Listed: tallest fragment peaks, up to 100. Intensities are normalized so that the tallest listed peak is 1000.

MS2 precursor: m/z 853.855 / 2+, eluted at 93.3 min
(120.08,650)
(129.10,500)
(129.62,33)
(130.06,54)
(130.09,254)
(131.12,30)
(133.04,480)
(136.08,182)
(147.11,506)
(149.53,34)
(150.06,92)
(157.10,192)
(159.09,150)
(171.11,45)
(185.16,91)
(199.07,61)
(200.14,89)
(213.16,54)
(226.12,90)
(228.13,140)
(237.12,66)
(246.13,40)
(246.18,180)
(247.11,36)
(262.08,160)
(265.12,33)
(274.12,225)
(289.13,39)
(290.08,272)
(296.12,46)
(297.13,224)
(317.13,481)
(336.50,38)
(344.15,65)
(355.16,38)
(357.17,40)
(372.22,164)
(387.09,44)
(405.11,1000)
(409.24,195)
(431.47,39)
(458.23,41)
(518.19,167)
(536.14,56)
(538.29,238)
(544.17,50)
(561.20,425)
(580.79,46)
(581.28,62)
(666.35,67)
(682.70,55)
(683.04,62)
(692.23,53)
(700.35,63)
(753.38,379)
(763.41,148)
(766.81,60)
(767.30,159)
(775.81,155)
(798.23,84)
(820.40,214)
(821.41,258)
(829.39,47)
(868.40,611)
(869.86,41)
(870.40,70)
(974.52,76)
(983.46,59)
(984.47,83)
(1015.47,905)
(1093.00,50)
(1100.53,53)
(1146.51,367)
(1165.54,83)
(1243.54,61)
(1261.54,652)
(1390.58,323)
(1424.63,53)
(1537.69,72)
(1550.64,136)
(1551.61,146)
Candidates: {"(carb)-IC(cam)EDMFDSQEYVK": "99%"}
Calculated monoisotopic mass: 1705.6964 Da
Observed mass: 1705.695 Da
Residues the ladder does not order: none
Interpreted peaks:
  120.08 imm F
  129.10 a1
  130.09 y1-NH3
  133.04 imm C(cam)
  136.08 imm Y
  147.11 y1
  157.10 b1
  246.18 y2
  262.08 int C(cam)E-CO
  289.13 a2
  290.08 int C(cam)E
  317.13 b2
  387.09 int C(cam)ED-H2O
  405.11 int C(cam)ED
  409.24 y3
  536.14 int C(cam)EDM
  538.29 y4
  561.20 b4
  666.35 y5
  692.23 b5
  753.38 y6
  766.81 y12-H2O(2+)
  767.30 y12-NH3(2+)
  775.81 y12(2+)
  868.40 y7
  1015.47 y8
  1146.51 y9
  1261.54 y10
  1390.58 y11

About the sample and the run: The sample comes from Homo sapiens. Sample conditions: strain: U2OS; treatment: untreated; time: 0 h; extract: His10-SUMO-2 conjugate purification (denaturing). Proteolysis was carried out with trypsin. Fragmented using HCD.